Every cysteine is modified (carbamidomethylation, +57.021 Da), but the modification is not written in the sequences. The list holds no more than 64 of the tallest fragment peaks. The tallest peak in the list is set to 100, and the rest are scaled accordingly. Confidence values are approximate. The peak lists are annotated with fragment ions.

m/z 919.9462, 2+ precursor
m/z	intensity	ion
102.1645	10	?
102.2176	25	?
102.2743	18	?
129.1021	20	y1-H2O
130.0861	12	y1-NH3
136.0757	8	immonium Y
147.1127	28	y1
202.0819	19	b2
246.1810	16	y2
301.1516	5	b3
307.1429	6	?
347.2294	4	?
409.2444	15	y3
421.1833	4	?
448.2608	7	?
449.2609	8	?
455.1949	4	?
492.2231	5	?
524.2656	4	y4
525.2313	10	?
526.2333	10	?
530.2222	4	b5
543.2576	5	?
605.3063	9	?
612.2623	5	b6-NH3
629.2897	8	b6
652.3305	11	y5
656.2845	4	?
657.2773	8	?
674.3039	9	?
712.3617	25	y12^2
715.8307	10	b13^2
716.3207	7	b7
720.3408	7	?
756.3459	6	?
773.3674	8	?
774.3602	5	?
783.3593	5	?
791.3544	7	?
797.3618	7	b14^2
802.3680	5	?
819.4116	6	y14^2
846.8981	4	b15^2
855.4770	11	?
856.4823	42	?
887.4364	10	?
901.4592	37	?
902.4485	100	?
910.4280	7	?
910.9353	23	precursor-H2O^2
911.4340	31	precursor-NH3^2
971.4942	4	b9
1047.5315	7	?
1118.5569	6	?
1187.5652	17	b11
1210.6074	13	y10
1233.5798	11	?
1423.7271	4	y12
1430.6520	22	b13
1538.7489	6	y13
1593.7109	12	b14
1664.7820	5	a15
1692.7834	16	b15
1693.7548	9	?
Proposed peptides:
1) SNVDNVSVRTDQDYVK - 0.99
Modified residues: none
Elemental formula: C76H123N23O30
Calculated monoisotopic mass: 1837.8806 Da
Precursor mass error: -1.5 ppm
Explained intensity: 46%
Cleavages seen: 12 of 15
Protein: DUF58 domain-containing protein (DW712_12770, A0A139KQL0)
Residues: 264-279

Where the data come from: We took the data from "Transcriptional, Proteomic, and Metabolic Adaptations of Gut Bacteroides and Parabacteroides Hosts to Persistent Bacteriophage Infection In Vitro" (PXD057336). The digestion used trypsin. Which instrument and fragmentation? Orbitrap Exploris 480 and HCD.